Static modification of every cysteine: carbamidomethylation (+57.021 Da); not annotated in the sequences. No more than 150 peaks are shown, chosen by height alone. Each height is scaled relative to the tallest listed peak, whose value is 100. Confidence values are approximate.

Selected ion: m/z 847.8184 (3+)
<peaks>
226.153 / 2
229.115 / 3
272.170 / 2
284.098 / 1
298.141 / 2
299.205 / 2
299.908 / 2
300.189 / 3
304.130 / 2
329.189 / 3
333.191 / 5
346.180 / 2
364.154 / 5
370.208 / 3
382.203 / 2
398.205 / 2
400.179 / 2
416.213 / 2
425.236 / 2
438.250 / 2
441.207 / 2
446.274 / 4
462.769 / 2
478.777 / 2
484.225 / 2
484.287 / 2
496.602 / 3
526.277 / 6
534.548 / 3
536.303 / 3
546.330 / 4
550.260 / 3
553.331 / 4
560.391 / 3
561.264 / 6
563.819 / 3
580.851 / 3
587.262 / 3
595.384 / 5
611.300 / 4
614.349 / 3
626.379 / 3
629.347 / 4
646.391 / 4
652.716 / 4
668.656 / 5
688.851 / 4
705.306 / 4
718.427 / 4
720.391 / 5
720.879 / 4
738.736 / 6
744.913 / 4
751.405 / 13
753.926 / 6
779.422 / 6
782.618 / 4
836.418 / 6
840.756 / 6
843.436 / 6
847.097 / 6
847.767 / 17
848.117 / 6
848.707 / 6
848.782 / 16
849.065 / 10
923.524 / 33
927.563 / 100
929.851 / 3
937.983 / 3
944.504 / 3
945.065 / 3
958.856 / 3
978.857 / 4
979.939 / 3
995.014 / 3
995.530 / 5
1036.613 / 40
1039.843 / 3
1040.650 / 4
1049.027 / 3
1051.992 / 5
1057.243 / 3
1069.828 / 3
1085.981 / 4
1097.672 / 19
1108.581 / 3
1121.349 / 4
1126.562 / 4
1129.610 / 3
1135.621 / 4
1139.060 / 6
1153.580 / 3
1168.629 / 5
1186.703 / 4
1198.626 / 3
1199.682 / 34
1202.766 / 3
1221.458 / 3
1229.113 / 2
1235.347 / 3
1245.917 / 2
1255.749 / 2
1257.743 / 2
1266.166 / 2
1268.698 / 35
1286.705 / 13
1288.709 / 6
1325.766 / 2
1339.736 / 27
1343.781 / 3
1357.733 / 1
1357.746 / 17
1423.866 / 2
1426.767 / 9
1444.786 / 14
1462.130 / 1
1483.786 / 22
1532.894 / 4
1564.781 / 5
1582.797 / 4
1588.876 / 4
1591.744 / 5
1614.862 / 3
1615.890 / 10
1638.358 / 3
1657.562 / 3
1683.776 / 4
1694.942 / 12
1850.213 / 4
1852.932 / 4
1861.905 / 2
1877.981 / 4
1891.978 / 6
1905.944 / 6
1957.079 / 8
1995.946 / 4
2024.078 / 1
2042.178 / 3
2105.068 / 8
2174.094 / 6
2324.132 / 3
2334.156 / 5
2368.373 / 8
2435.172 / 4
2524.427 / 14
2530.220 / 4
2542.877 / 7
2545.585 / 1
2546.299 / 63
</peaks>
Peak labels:
333.191 y2
446.274 y3
595.384 internal PLASLL
646.391 y5
744.913 y14-NH3++
751.405 b15++
923.524 b9
927.563 y8
1036.613 b10
1040.650 y9
1097.672 y10
1199.682 b11
1255.749 y12
1268.698 b12-H2O
1286.705 b12
1339.736 b13-H2O
1357.746 b13
1426.767 b14-H2O
1444.786 b14
1483.786 b15-H2O
1614.862 b16
Proposed sequence: AASVRPVLEIYSASGLPLASLLWK (fairly high)
PTMs: none | Formula: C119H193N29O32 | Calculated mass: 2540.4366 Da | Precursor mass error: -1.3 ppm | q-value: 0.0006 | Source protein: Vacuolar protein sorting-associated protein 16 homolog (Vps16, Q920Q4) | Species: Mus musculus | Precursor neutral mass: 2540.433 Da

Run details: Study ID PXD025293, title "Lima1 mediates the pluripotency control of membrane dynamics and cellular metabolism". Taxon: Mus musculus. Experimental condition: treatment: proximity-dependent biotinylation of Lima1 interactors; extract: anti-biotin antibody enrichment of biotinylated peptides. Protease used: trypsin. Mass spectrometer: timsTOF Pro. Peaks come from MaxQuant's processed lists, in which most multiply charged fragments are given as 1+.